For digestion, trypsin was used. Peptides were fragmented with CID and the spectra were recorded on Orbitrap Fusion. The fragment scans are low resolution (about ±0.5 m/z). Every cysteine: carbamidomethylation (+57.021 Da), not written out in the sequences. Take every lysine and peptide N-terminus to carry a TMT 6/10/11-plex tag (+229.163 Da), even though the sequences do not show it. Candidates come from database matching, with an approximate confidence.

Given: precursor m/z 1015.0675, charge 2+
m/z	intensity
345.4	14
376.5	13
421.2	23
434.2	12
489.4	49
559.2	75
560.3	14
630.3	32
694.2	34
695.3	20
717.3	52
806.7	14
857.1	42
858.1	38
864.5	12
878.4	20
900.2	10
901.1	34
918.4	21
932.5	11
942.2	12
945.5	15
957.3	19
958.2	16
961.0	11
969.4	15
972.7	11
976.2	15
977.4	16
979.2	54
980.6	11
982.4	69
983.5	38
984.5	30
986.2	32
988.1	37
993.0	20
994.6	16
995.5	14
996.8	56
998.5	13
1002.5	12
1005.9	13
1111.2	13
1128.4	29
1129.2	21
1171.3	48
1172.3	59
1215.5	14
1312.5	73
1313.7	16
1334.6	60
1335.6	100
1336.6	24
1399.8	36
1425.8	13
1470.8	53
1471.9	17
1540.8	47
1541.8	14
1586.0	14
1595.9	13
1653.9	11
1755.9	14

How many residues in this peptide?
It has 15 residues.

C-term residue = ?
K, that is, lysine.

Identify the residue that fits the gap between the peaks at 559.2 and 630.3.
The gap comes to 71.1. The residue that fits is alanine (A), residue mass 71.0.

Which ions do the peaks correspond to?
489.4 → y2
559.2 → b3
560.3 → b3 13C
630.3 → b4
717.3 → b5
918.4 → y6
998.5 → b8
1005.9 → parent-H2O 2+
1399.8 → y11
1425.8 → b12
1470.8 → y12
1471.9 → y12 13C
1540.8 → b13
1541.8 → b13 13C
1586.0 → y13
1653.9 → b14

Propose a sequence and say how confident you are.
DVDASPSPLSVQDLK
Posterior probability: 99%
Next best: n/a

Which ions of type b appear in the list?
b3, b4, b5, b8, b12, b13 and b14.

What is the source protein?
SURP and G-patch domain-containing protein 1 (SUGP1, Q8IWZ8), residues 405 to 419.

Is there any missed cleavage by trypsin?
No.